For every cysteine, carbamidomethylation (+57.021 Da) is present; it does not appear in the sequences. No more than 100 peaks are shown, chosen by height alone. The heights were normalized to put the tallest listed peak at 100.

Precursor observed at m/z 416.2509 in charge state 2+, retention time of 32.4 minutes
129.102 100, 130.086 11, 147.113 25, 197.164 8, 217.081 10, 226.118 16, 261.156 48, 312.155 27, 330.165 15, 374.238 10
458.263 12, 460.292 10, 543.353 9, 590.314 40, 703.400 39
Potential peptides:
  KLSEINK (confidence 99%)
PTMs: none; Theoretical neutral mass: 830.4862 Da; Explained intensity: 89%; Bond coverage: 5 of 6; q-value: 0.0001; Protein match: Sestrin-2 (SESN2, P58004); Protein's organism: Homo sapiens; Order not fixed by the main ion series: S3-E4
Interpreted peaks: 147.113: y1; 261.156: y2; 374.238: y3; 590.314: y5; 703.400: y6; 458.263: b4; 129.102: y1-H2O; 130.086: y1-NH3; 217.081: internal SE; 312.155: internal LSE-H2O; 330.165: internal LSE

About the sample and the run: Organism(s): Homo sapiens. Recorded for this sample: strain: HepG2; material: cell lysate; extract: anti-Flag pull-down; time: 24 h after adenovirus. Proteins were subjected to digestion with trypsin. Mass spectrometer Orbitrap Fusion, fragmentation HCD.